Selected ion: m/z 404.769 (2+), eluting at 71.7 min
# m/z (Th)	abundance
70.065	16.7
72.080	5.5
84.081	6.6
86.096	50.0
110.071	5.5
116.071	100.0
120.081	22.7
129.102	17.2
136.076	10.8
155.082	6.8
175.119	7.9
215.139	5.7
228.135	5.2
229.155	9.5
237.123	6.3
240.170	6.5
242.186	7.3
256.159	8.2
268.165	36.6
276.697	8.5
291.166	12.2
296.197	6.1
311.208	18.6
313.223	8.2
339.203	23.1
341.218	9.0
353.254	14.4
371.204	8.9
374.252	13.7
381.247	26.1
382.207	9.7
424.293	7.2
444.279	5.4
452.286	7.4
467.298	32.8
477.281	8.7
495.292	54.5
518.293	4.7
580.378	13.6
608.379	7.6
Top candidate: no peptide assigned

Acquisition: Sample origin: Mus musculus. Recorded for this sample: strain: CBB6F1; material: mandible (dentary); genotype: wild type; treatment: post-mortem at 21 °C; time: 24 h post-mortem. Digest: trypsin. Note that the instrument was Q Exactive.